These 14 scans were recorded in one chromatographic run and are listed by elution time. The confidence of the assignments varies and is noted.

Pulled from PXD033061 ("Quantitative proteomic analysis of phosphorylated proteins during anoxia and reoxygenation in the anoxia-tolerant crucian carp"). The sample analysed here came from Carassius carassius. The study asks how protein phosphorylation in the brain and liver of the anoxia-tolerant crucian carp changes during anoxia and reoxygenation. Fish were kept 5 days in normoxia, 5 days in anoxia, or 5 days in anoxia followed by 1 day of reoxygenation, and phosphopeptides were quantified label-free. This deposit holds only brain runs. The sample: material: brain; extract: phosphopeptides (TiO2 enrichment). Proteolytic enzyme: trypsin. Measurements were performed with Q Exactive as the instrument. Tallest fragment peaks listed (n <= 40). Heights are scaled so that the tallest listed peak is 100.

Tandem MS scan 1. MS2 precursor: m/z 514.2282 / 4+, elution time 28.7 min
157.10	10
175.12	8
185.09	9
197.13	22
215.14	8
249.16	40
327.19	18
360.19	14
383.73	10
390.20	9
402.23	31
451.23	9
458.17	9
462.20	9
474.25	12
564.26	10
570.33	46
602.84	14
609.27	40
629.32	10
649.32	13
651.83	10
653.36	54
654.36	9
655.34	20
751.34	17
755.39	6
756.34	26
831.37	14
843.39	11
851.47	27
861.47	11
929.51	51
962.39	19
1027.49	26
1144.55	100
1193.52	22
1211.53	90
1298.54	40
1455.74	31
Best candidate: KMSDFFSPDNDDHKNEK [90%]
Mods: none; Precursor mass error: -0.5 ppm; Share of listed intensity explained: 21%
Peaks accounted for:
m/z 390.20: y3
m/z 462.20: b4
m/z 609.27: b5
m/z 756.34: b6
m/z 1193.52: y10-H2O
m/z 1211.53: y10

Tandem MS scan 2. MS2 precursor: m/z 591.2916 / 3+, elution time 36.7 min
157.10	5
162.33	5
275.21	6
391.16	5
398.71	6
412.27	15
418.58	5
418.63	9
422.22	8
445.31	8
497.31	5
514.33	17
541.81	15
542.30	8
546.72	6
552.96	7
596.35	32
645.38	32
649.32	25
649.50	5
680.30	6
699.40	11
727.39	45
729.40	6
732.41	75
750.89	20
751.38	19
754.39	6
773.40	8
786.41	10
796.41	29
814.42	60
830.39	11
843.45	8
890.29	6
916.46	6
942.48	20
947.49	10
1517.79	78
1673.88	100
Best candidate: GVVRPSMSQSMS[+79.9663]GLKK [98%]
Mods: phosphorylation on S12; Precursor mass error: +0.4 ppm; Share of listed intensity explained: 59%
Peaks accounted for:
m/z 157.10: b2
m/z 275.21: y2
m/z 398.71: b8-H2O^2
m/z 412.27: b4
m/z 445.31: y4
m/z 514.33: y5-H3PO4
m/z 596.35: b6
m/z 645.38: y6-H3PO4
m/z 699.40: a7
m/z 727.39: b7
m/z 732.41: y7-H3PO4
m/z 796.41: b8-H2O
m/z 814.42: b8
m/z 830.39: y7
m/z 942.48: b9
m/z 1517.79: y14-H3PO4

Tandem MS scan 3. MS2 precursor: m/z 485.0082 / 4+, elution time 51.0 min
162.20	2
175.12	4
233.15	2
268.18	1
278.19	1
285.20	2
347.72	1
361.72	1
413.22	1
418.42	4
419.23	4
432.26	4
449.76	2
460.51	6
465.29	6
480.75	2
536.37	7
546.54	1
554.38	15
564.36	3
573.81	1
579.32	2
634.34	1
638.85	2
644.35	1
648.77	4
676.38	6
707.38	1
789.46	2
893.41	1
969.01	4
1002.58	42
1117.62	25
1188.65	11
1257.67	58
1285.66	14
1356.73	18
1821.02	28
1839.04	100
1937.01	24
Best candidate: RKPT[+79.9663]VSADGRLPFSVAR [85%]; alternatively RKPTVS[+79.9663]ADGRLPFSVAR [15%]
Mods: phosphorylation on T4; Precursor mass error: -0.4 ppm; Share of listed intensity explained: 54%
Peaks accounted for under the best match:
m/z 175.12: y1
m/z 233.15: b4-H3PO4^2
m/z 268.18: b2-NH3
m/z 285.20: b2
m/z 361.72: b7-H3PO4^2
m/z 419.23: b8-H3PO4^2
m/z 432.26: y4
m/z 460.51: prec-H3PO4^4
m/z 465.29: b4-H3PO4
m/z 480.75: prec-NH3^4
m/z 564.36: b5-H3PO4
m/z 579.32: y5
m/z 676.38: y6
m/z 789.46: y7
m/z 969.01: prec^2
m/z 1002.58: y9
m/z 1117.62: y10
m/z 1188.65: y11
m/z 1257.67: y12-H2O
m/z 1356.73: y13-H2O
m/z 1937.01: prec

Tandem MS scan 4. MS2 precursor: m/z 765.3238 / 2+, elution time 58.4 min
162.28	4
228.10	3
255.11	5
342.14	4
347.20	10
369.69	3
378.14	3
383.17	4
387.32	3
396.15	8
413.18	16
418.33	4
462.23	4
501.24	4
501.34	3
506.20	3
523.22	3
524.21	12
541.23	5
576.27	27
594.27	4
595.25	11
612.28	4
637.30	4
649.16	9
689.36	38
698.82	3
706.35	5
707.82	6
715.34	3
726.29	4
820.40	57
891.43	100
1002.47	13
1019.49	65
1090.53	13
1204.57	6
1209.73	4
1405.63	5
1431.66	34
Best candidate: TGS[+79.9663]NAQAMLNDTAR [85%]; alternatively T[+79.9663]GSNAQAMLNDTAR [15%]
Mods: phosphorylation on S3; Precursor mass error: -0.7 ppm; Share of listed intensity explained: 72%
Peaks accounted for under the best match:
m/z 228.10: b3-H3PO4
m/z 342.14: b4-H3PO4
m/z 347.20: y3
m/z 413.18: b5-H3PO4
m/z 462.23: y4
m/z 501.24: y9-H2O^2
m/z 541.23: b6-H3PO4
m/z 576.27: y5
m/z 594.27: y11-NH3^2
m/z 637.30: y12-H3PO4^2
m/z 689.36: y6
m/z 820.40: y7
m/z 891.43: y8
m/z 1002.47: y9-NH3
m/z 1019.49: y9
m/z 1090.53: y10
m/z 1204.57: y11

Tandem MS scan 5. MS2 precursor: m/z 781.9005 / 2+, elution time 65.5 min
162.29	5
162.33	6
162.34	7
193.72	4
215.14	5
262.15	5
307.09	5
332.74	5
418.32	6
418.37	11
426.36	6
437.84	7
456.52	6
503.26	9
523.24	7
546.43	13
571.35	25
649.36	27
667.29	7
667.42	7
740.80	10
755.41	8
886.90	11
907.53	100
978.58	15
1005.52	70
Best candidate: LTNGTAPVAS[+79.9663]PVLSR [90%]
Mods: phosphorylation on S10; Precursor mass error: -0.0 ppm; Share of listed intensity explained: 59%
Peaks accounted for:
m/z 215.14: b2
m/z 262.15: y2
m/z 503.26: y9^2
m/z 571.35: y5
m/z 907.53: y9-H3PO4
m/z 978.58: y10-H3PO4
m/z 1005.52: y9

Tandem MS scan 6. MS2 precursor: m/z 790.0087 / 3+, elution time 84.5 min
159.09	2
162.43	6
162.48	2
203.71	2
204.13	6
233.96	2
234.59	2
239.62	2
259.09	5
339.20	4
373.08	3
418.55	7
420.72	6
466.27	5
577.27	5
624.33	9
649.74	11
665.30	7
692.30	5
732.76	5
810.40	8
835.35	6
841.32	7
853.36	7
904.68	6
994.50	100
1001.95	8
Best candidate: LEQHS[+79.9663]PSGEEEAPSWSAYVGK [85%]; alternatively LEQHSPS[+79.9663]GEEEAPSWSAYVGK [5%]
Mods: phosphorylation on S5; Precursor mass error: -0.6 ppm; Share of listed intensity explained: 62%
Peaks accounted for under the best match:
m/z 159.09: imm W
m/z 204.13: y2
m/z 259.09: int(EE)
m/z 466.27: y4
m/z 577.27: b5-H3PO4
m/z 624.33: y6
m/z 810.40: y7
m/z 841.32: b7-H2O
m/z 994.50: y9

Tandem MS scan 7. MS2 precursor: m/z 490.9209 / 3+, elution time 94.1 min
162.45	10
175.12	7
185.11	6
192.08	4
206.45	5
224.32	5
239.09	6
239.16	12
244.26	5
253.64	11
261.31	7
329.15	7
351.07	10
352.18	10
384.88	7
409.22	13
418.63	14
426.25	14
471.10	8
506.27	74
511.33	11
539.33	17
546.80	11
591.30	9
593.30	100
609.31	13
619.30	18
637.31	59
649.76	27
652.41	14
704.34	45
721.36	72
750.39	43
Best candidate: RIS[+79.9663]SLLQSPSFR [85%]; alternatively RISS[+79.9663]LLQSPSFR [15%]
Mods: phosphorylation on S3; Precursor mass error: +1.1 ppm; Share of listed intensity explained: 76%
Peaks accounted for under the best match:
m/z 175.12: y1
m/z 253.64: y4^2
m/z 352.18: y6-H2O^2
m/z 409.22: y3
m/z 426.25: b4-H3PO4
m/z 506.27: y4
m/z 539.33: b5-H3PO4
m/z 593.30: y5
m/z 609.31: a5
m/z 619.30: b5-H2O
m/z 637.31: b5
m/z 652.41: b6-H3PO4
m/z 704.34: y6-NH3
m/z 721.36: y6
m/z 750.39: b6

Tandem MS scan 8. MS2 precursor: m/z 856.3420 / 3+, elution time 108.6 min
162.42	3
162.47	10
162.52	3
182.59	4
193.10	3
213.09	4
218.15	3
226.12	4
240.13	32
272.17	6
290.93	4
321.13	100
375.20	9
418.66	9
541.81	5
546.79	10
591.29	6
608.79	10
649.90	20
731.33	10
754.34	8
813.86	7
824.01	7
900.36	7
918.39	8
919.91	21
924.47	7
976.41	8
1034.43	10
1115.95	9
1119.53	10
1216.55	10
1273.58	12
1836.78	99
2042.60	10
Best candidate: S[+79.9663]LGYDDPDYGMGPPMHYSTMPR [85%]; alternatively SLGY[+79.9663]DDPDYGMGPPMHYSTMPR [5%]
Mods: phosphorylation on S1; Precursor mass error: +1.5 ppm; Share of listed intensity explained: 42%
Peaks accounted for under the best match:
m/z 213.09: int(DP)
m/z 240.13: b3-H3PO4
m/z 272.17: y2
m/z 591.29: y5
m/z 608.79: y10^2
m/z 731.33: y13^2
m/z 754.34: y6
m/z 976.41: y17^2
m/z 1216.55: y10
m/z 1273.58: y11
m/z 1836.78: y16

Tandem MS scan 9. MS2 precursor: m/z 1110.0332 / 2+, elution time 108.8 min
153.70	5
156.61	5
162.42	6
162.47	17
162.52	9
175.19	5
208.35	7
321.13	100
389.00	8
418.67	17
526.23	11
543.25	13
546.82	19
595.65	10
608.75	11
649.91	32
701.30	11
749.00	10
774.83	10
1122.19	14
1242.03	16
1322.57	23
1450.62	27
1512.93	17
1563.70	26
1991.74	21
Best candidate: VNNNTILGASGDYADYQYLK [60%]
Peaks accounted for:
m/z 526.23: b5-NH3
m/z 543.25: b5
m/z 1322.57: y11
m/z 1450.62: y13
m/z 1563.70: y14

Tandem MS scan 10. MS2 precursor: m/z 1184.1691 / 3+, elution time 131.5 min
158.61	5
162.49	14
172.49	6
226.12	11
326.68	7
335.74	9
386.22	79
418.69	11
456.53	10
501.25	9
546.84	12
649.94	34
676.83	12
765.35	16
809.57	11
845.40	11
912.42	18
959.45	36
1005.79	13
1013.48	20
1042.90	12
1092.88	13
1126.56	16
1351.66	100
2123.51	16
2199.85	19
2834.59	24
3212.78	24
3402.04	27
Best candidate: MHAGSTFLNPDGDSGTEADS[+79.9663]EPQLTFYTDPNR [35%]; alternatively MHAGSTFLNPDGDS[+79.9663]GTEADSEPQLTFYTDPNR [35%]; alternatively MHAGSTFLNPDGDSGT[+79.9663]EADSEPQLTFYTDPNR [15%]
Peaks accounted for under the best match:
m/z 226.12: int(PQ)
m/z 386.22: y3
m/z 501.25: y4
m/z 765.35: y6
m/z 845.40: b8
m/z 912.42: y7
m/z 959.45: b9
m/z 1013.48: y8
m/z 1126.56: y9
m/z 1351.66: y11
m/z 2199.85: b21

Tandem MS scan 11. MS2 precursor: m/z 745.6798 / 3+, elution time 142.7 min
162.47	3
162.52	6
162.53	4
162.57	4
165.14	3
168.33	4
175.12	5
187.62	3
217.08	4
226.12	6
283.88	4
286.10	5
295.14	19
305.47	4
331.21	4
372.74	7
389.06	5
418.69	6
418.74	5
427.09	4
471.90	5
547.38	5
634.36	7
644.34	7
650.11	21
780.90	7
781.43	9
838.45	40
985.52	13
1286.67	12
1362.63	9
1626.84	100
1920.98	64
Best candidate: SES[+79.9663]PQPDKPGFFGFGFVGVR [98%]
Mods: phosphorylation on S3; Precursor mass error: -1.0 ppm; Share of listed intensity explained: 67%
Peaks accounted for:
m/z 175.12: y1
m/z 217.08: b2
m/z 226.12: int(PQ)
m/z 286.10: b3-H3PO4
m/z 331.21: y3
m/z 634.36: y6
m/z 781.43: y7
m/z 838.45: y8
m/z 985.52: y9
m/z 1286.67: y12
m/z 1626.84: y15
m/z 1920.98: y18-H3PO4

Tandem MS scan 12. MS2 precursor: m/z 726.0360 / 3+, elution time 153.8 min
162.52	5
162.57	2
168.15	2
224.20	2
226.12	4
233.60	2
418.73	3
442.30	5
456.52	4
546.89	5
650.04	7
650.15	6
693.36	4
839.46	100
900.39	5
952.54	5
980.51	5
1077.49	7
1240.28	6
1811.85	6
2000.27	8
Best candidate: S[+79.9663]ISIEEPQLFIPDNAPVVK [35%]; alternatively SIS[+79.9663]IEEPQLFIPDNAPVVK [20%]
Peaks accounted for under the best match:
m/z 226.12: int(PQ)
m/z 442.30: y4
m/z 839.46: y8
m/z 952.54: y9
m/z 1077.49: b9

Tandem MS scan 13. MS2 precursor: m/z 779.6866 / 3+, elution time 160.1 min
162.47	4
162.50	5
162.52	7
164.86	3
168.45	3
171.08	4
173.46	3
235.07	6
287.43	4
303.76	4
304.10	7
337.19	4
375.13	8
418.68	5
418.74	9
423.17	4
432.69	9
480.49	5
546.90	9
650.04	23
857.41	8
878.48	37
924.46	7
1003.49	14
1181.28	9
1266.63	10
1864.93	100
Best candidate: SM[+15.9949]S[+79.9663]APGSLLMDSWPFRPSFK [65%]; alternatively SM[+15.9949]SAPGS[+79.9663]LLMDSWPFRPSFK [10%]; alternatively S[+79.9663]M[+15.9949]SAPGSLLMDSWPFRPSFK [10%]
Peaks accounted for under the best match:
m/z 171.08: b2-CH4SO
m/z 235.07: b2
m/z 304.10: b3-H3PO4
m/z 375.13: b4-H3PO4
m/z 878.48: y7
m/z 924.46: y16-NH3^2
m/z 1266.63: y10
m/z 1864.93: y16

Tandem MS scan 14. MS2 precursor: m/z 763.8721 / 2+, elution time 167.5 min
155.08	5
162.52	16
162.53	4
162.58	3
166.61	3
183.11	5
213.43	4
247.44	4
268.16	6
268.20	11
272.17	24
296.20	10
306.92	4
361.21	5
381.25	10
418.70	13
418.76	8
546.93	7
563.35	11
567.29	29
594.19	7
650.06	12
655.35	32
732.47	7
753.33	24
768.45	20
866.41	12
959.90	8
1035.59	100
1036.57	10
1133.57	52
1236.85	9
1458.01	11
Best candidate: LS[+79.9663]LPGLLSQVS[+79.9663]PR [85%]
Mods: phosphorylation on S2 and phosphorylation on S11; Precursor mass error: -0.7 ppm; Share of listed intensity explained: 66%
Peaks accounted for:
m/z 155.08: int(PG)
m/z 183.11: b2-H3PO4
m/z 268.16: int(LPG)
m/z 272.17: y2
m/z 296.20: b3-H3PO4
m/z 381.25: int(LPGL)
m/z 563.35: b6-H3PO4
m/z 567.29: y10^2
m/z 655.35: y6-H3PO4
m/z 753.33: y6
m/z 866.41: y7
m/z 1035.59: y10-H3PO4
m/z 1133.57: y10